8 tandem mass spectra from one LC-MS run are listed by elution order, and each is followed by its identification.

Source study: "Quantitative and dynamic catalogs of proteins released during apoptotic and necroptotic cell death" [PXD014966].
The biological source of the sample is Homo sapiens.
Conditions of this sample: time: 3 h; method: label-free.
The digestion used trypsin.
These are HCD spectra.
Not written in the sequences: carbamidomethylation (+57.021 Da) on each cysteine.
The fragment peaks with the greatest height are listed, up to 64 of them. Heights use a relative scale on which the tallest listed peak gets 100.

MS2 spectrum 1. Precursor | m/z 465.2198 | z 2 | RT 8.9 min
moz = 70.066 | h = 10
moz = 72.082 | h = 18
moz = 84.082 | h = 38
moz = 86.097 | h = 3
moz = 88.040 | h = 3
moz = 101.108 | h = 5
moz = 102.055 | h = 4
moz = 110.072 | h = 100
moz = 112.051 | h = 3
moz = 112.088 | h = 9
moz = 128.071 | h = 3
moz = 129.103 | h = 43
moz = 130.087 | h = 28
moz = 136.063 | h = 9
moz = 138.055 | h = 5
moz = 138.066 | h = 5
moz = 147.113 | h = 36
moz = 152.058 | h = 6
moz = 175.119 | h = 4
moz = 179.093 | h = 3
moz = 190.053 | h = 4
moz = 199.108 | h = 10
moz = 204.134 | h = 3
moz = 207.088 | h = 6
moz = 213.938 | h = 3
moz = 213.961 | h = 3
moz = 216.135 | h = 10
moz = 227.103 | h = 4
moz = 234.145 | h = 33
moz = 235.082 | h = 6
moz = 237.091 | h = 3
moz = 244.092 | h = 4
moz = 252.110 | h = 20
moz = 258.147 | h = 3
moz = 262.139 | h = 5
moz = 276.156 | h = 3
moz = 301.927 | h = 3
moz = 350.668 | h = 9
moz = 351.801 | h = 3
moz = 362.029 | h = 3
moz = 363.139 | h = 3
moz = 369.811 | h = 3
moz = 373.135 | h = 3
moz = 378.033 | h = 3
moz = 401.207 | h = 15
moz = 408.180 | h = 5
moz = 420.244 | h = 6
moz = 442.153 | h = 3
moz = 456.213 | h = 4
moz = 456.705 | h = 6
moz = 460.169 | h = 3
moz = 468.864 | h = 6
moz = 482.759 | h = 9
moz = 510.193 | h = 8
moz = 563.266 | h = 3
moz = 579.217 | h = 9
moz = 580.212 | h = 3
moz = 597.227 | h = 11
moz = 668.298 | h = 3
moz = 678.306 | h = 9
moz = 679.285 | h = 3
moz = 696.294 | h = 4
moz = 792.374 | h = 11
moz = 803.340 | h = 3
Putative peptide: HNEESVSK
Confidence in the match: very strong
Close rivals: -
Modifications: none | Error: +0.0 ppm | Matched intensity: 68% | Order not fixed by the main ion series: none
Peak identities: y1 (147.11) | y2 (234.15) | y4 (420.24) | y7 (792.37) | b2 (252.11) | b4 (510.19) | b5 (597.23) | b6 (696.29) | y1-18 (129.10) | y1-17 (130.09) | y2-18 (216.14) | b2-17 (235.08) | b3-18 (363.14) | b5-18 (579.22) | a6 (668.30) | prec-18^2+ (456.21) | prec-17^2+ (456.71) | internal-NE (244.09) | internal-NEE (373.14) | internal-NEES (460.17) | immonium V (72.08) | immonium K-17 (84.08) | immonium K (101.11) | immonium E (102.06) | immonium H (110.07)

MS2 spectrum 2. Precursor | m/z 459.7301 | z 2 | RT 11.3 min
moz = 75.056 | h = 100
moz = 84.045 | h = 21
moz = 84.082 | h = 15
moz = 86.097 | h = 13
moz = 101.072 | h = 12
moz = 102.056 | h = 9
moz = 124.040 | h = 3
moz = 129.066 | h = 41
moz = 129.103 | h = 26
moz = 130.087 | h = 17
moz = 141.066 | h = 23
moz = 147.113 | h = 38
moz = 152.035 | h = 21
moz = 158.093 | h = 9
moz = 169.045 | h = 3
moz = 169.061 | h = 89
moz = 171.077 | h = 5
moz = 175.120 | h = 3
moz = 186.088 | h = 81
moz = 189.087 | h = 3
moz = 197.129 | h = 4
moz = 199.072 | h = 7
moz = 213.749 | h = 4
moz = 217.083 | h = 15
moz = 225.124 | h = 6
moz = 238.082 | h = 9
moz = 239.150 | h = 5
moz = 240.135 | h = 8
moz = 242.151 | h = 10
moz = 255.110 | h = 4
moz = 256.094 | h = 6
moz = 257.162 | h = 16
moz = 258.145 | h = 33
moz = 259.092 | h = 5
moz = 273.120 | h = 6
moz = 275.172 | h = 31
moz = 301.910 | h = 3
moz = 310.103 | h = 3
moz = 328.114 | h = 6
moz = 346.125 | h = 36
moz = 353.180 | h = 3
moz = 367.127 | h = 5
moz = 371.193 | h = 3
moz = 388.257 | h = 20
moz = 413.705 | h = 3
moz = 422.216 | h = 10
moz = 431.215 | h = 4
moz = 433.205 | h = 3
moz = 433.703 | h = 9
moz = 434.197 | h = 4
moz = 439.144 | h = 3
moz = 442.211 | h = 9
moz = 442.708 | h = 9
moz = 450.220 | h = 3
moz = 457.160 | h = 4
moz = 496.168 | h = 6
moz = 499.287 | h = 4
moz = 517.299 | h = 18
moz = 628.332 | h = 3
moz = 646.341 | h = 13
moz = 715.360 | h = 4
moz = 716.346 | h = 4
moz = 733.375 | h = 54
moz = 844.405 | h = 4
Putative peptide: GQSEEIQK
Confidence in the match: very strong
Close rivals: -
Modifications: none | Error: +0.2 ppm | Matched intensity: 68% | Order not fixed by the main ion series: G1-Q2
Peak identities: y1 (147.11) | y2 (275.17) | y3 (388.26) | y4 (517.30) | y5 (646.34) | y6 (733.38) | b2 (186.09) | b3 (273.12) | y1-18 (129.10) | y1-17 (130.09) | y2-18 (257.16) | y2-17 (258.15) | y4-18 (499.29) | y5-18 (628.33) | y6-18 (715.36) | y6-17 (716.35) | y7-17 (844.41) | y7-18^2+ (422.22) | b2-17 (169.06) | b3-18 (255.11) | b3-17 (256.09) | a2 (158.09) | internal-SE-28 (189.09) | internal-SE-18 (199.07) | internal-SE (217.08) | internal-IQ (242.15) | internal-EE (259.09) | internal-SEE-18 (328.11) | internal-SEE (346.13) | internal-EIQ-18 (353.18) | internal-EIQ (371.19) | immonium E-18 (84.05) | immonium K-17 (84.08) | immonium L/I (86.10) | immonium Q (101.07) | immonium E (102.06)

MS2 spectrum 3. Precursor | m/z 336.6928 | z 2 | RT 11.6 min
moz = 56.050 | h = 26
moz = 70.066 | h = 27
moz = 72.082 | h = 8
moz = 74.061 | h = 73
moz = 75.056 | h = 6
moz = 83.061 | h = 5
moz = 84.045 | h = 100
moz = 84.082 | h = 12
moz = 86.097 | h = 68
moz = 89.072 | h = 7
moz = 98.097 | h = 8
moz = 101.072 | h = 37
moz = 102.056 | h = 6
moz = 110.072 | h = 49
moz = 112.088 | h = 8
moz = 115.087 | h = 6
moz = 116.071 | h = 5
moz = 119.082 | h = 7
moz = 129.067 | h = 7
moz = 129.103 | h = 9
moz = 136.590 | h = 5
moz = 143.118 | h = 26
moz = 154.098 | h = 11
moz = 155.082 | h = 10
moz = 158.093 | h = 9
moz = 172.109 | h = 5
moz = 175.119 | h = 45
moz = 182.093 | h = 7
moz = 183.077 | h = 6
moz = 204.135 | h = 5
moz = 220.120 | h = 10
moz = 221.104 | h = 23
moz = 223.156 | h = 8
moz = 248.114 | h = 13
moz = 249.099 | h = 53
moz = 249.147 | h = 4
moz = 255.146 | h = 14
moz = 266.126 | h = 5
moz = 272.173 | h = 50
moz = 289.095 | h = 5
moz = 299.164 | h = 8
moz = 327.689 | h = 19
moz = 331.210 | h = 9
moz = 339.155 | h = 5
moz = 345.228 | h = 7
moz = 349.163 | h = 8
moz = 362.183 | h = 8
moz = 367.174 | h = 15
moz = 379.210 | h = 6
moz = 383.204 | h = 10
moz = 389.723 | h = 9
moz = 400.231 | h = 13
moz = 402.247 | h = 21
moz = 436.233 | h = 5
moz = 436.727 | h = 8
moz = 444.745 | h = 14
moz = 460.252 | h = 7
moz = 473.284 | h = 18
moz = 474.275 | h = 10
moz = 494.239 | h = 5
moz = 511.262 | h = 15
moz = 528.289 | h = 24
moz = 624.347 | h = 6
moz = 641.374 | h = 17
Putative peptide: QAAGGLR
Confidence in the match: strong
Close rivals: -
Modifications: none | Error: -0.6 ppm | Matched intensity: 35% | Order not fixed by the main ion series: Q1-A2, G5-L6
Peak identities: y1 (175.12) | y3 (345.23) | y4 (402.25) | y5 (473.28) | y1-17 (158.09) | b2-18 (182.09) | b2-17 (183.08) | b5-18 (367.17) | a1 (101.07) | a2 (172.11) | prec-18^2+ (327.69) | immonium Q-17 (84.05) | immonium L/I (86.10) | immonium R-17 (112.09)

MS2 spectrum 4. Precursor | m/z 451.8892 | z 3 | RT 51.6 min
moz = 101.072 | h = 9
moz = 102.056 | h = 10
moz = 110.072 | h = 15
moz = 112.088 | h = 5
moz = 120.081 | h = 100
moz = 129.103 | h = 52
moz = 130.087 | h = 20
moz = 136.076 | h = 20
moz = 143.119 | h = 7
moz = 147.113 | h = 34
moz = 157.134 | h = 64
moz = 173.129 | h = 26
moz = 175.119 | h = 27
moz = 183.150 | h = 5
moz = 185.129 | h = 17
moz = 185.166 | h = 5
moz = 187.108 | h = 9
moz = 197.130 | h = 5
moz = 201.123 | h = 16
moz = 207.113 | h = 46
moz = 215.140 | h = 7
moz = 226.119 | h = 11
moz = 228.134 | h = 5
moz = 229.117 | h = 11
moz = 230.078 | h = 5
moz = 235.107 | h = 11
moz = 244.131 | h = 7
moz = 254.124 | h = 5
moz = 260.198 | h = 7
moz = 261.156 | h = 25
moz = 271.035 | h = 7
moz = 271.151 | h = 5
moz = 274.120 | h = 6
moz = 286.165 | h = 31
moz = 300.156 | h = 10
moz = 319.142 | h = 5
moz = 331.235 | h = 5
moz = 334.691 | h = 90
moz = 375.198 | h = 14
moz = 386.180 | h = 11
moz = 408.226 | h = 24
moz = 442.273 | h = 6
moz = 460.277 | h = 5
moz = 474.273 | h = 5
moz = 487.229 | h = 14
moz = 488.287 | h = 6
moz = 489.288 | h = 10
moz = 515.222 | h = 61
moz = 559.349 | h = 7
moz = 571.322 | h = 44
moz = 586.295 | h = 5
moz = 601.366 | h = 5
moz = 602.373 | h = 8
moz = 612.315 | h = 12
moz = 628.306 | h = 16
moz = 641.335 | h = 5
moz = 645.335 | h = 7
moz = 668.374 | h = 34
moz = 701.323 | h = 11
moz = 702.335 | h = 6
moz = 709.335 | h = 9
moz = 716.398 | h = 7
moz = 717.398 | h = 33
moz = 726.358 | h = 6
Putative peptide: NRDELNGFFNK
Confidence in the match: very strong
Close rivals: -
Modifications: none | Error: -1.1 ppm | Matched intensity: 38% | Order not fixed by the main ion series: N1-R2, G7-F8
Peak identities: y1 (147.11) | y2 (261.16) | y3 (408.23) | y5 (612.32) | y6 (726.36) | b2 (271.15) | b3 (386.18) | b4 (515.22) | b5 (628.31) | y1-18 (129.10) | y1-17 (130.09) | y2-17 (244.13) | y6-17 (709.34) | b2-17 (254.12) | a4 (487.23) | internal-NGF (319.14) | immonium E (102.06) | immonium R-17 (112.09) | immonium F (120.08)
Looks chimeric with: ALDLLNNK [z=2] - b2 (185.13) | b3 (300.16) | y3 (375.20) | y4 (488.29) | y5 (601.37) | y6 (716.40)

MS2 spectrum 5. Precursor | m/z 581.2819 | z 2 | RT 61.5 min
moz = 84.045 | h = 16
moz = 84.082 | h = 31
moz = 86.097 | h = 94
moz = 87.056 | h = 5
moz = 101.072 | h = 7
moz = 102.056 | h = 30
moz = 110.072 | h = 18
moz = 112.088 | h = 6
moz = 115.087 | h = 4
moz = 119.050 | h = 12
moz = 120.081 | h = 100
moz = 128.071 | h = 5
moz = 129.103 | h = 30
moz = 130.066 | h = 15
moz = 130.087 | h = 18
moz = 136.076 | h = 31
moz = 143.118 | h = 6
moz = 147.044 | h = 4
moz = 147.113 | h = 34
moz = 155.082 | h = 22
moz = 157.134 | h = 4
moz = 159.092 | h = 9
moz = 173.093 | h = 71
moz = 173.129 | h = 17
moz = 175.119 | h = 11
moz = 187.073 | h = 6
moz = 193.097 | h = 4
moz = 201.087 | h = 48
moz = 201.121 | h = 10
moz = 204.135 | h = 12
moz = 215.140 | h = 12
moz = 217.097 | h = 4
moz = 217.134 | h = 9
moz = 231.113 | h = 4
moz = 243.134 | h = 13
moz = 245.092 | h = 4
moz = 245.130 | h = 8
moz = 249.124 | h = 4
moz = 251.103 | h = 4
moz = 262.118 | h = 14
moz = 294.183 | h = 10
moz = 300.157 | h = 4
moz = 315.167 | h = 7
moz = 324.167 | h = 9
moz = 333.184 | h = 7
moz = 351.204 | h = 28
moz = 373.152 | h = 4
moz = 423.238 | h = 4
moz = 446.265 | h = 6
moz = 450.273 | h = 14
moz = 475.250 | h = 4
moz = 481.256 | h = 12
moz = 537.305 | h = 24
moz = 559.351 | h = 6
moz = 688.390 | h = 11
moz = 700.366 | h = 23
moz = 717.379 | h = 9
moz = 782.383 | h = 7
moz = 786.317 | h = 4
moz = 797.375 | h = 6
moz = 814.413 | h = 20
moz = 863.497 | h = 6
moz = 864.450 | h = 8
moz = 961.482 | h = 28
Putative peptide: AEFNYSVGFK
Confidence in the match: very strong
Close rivals: -
Modifications: none | Error: -0.8 ppm | Matched intensity: 57% | Order not fixed by the main ion series: A1-E2
Peak identities: y1 (147.11) | y2 (294.18) | y3 (351.20) | y4 (450.27) | y5 (537.31) | y6 (700.37) | y7 (814.41) | y8 (961.48) | b2 (201.09) | y1-18 (129.10) | y1-17 (130.09) | a2 (173.09) | internal-YS (251.10) | internal-FN (262.12) | immonium E-18 (84.05) | immonium K-17 (84.08) | immonium N (87.06) | immonium E (102.06) | immonium F (120.08) | immonium Y (136.08)
Looks chimeric with: VSHVSTGGGASLELLEGK [z=3] - y2 (204.14) | b3 (324.17) | b4 (423.24) | y4 (446.27) | y5 (559.35) | y6 (688.39) | b9 (782.38)

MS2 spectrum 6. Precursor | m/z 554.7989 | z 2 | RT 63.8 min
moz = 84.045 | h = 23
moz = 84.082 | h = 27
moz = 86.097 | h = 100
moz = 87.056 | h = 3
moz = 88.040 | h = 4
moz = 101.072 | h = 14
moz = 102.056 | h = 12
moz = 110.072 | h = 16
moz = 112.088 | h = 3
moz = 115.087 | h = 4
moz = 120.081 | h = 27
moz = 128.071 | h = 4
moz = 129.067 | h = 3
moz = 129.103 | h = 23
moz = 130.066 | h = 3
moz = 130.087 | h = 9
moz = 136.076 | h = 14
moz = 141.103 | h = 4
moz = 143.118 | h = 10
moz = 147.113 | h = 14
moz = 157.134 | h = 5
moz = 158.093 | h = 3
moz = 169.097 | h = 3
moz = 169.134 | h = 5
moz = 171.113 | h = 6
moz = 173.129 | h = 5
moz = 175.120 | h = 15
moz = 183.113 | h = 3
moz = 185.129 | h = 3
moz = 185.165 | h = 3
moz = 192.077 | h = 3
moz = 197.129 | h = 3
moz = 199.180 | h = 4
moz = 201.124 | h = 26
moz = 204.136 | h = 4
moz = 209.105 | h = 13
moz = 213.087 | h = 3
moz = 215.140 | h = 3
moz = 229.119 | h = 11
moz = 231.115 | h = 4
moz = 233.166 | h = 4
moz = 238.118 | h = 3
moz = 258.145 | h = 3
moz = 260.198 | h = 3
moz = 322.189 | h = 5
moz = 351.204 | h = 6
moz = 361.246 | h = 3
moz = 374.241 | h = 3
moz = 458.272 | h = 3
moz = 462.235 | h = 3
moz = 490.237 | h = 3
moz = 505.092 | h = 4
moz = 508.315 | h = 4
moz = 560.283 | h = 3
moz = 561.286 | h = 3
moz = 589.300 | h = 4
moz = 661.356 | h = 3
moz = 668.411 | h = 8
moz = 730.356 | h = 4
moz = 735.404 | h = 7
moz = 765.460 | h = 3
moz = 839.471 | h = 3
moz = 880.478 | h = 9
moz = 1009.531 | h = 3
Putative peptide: VEDSGIFTIK
Confidence in the match: very strong
Close rivals: -
Modifications: none | Error: +1.9 ppm | Matched intensity: 57% | Order not fixed by the main ion series: S4-I6
Peak identities: y1 (147.11) | y2 (260.20) | y3 (361.25) | y4 (508.32) | y7 (765.46) | y8 (880.48) | y9 (1009.53) | b2 (229.12) | y1-18 (129.10) | y1-17 (130.09) | a2 (201.12) | internal-SGI (258.15) | immonium E-18 (84.05) | immonium K-17 (84.08) | immonium L/I (86.10) | immonium D (88.04) | immonium E (102.06) | immonium F (120.08)

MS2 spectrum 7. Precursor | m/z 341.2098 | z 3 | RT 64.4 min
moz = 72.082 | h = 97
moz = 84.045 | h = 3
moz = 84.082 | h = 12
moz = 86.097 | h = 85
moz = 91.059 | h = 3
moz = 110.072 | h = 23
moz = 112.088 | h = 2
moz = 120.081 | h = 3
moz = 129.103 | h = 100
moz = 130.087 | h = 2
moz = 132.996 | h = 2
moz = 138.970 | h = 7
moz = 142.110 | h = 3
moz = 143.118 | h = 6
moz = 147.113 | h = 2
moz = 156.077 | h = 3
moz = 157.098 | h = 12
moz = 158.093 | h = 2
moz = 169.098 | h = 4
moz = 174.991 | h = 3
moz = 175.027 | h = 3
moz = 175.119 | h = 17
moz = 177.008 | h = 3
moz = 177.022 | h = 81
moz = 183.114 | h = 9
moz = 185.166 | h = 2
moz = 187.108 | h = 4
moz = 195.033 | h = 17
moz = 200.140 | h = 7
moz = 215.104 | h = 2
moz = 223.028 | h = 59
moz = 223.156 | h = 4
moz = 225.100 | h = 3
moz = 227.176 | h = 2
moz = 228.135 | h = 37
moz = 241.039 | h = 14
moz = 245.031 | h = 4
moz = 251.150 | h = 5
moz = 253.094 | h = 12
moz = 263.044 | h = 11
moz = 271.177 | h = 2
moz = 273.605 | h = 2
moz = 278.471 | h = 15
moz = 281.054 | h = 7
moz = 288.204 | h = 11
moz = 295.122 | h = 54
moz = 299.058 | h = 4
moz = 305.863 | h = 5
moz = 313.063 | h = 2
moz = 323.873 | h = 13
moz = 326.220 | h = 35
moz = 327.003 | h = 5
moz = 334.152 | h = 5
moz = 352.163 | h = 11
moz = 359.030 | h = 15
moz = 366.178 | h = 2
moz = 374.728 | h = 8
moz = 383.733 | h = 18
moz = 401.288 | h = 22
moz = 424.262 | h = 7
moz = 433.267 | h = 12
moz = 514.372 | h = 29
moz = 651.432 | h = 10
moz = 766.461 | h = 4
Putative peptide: GVVDHLLLR
Confidence in the match: very strong
Close rivals: -
Modifications: none | Error: -0.4 ppm | Matched intensity: 55% | Order not fixed by the main ion series: G1-V2
Peak identities: y1 (175.12) | y2 (288.20) | y3 (401.29) | y4 (514.37) | y5 (651.43) | y5^2+ (326.22) | y6 (766.46) | y6^2+ (383.73) | y7^2+ (433.27) | b2 (157.10) | y1-17 (158.09) | y2-17 (271.18) | y6-18^2+ (374.73) | a2 (129.10) | internal-VD-28 (187.11) | internal-VD (215.10) | internal-HL-28 (223.16) | internal-DH-28 (225.10) | internal-LL (227.18) | internal-HL (251.15) | internal-DH (253.09) | internal-VDH (352.16) | internal-DHL (366.18) | immonium V (72.08) | immonium L/I (86.10) | immonium H (110.07) | immonium R-17 (112.09)

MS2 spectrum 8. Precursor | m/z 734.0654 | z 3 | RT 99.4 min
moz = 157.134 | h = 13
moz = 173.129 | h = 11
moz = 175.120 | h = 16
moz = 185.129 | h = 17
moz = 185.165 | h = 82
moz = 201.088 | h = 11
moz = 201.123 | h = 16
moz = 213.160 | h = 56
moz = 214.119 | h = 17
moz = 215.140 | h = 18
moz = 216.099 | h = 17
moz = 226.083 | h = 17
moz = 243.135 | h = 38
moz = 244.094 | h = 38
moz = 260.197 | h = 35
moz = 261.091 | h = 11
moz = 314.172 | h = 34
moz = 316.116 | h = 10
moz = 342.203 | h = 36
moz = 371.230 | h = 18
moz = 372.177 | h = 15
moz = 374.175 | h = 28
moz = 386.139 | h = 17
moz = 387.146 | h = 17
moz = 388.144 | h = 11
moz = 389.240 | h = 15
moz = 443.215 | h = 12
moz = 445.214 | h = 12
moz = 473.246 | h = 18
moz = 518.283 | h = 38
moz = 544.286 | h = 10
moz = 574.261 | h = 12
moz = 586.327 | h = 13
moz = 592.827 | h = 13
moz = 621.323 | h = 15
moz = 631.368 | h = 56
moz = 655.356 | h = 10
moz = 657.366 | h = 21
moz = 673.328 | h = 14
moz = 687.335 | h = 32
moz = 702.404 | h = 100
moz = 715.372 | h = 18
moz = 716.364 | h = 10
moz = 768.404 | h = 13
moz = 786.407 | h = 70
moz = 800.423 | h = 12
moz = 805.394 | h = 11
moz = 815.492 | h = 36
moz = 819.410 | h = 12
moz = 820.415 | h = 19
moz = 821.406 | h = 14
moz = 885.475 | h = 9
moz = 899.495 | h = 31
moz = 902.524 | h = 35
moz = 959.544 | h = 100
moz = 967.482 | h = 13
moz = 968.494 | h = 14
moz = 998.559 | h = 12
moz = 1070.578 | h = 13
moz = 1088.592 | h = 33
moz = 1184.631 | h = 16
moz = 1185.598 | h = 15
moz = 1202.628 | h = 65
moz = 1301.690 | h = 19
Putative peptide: VLEMLEALVNEGSLALEELK
Confidence in the match: very strong
Close rivals: -
Modifications: none | Error: +1.6 ppm | Matched intensity: 80% | Order not fixed by the main ion series: V1-L2, L19-K20
Peak identities: y2 (260.20) | y3 (389.24) | y4 (518.28) | y5 (631.37) | y6 (702.40) | y7 (815.49) | y8 (902.52) | y9 (959.54) | y10 (1088.59) | y11 (1202.63) | y12 (1301.69) | b2 (213.16) | b3 (342.20) | b4 (473.25) | b5 (586.33) | b6 (715.37) | b7 (786.41) | b8 (899.50) | b9 (998.56) | y3-18 (371.23) | y10-18 (1070.58) | y11-17 (1185.60) | b7-18 (768.40) | a2 (185.17) | internal-AL-28 (157.13) | internal-SL-28 (173.13) | internal-AL (185.13) | internal-EA (201.09) | internal-SL (201.12) | internal-VN (214.12) | internal-LE-28 (215.14) | internal-NE-28 (216.10) | internal-NE-18 (226.08) | internal-LE (243.14) | internal-NE (244.09) | internal-EM (261.09) | internal-LEA (314.17) | internal-LEE (372.18) | internal-LEM (374.18) | internal-NEGS (388.14) | internal-ALEE (443.22) | internal-MLEA (445.21)